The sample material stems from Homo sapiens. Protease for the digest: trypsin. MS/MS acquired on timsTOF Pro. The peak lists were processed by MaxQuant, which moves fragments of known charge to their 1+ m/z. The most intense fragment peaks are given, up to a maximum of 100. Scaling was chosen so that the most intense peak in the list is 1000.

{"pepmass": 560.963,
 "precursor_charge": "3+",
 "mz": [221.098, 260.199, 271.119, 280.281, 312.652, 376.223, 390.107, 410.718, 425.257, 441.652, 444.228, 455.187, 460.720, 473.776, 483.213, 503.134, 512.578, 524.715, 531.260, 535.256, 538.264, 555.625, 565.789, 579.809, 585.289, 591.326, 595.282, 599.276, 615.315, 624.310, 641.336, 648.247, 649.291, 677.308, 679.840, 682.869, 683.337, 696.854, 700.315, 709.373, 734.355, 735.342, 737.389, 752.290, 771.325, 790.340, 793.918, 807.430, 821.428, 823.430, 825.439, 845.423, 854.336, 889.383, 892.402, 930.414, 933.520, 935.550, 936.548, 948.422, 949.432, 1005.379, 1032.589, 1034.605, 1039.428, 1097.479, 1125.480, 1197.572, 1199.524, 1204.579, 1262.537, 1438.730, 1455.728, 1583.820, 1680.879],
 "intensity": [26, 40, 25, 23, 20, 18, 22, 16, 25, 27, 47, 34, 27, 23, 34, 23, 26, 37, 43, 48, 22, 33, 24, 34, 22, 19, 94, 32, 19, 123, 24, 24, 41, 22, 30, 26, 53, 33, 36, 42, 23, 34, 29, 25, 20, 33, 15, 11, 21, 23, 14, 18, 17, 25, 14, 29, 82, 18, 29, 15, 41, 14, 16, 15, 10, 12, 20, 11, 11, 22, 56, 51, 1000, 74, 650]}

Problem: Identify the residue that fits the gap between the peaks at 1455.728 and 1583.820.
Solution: gap=128.092; residue=lysine (K); residue mass=128.095

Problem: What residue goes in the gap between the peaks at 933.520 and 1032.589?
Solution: The match is valine (V): gap 99.069, residue mass 99.068.

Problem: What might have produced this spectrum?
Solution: PKPRPEDIVNC[+57.0215]DLK - very strong

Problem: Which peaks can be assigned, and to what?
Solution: 1455.728 is y12 | 1680.879 is precursor | 595.282 is internal PRPED | 933.520 is b8 | 1583.820 is y13 | 535.256 is y4 | 649.291 is y5 | 260.199 is y2 | 679.840 is y11^2 | 390.107 is internal NC[+57.0215]D | 410.718 is b7^2 | 1032.589 is b9

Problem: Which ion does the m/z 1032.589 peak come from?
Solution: The signal at m/z 1032.589 corresponds to b9, namely the first 9 residues (PKPRPEDIV), charge 1+.

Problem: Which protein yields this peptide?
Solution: Alpha-parvin (PARVA, Q9NVD7), residues 342 to 355.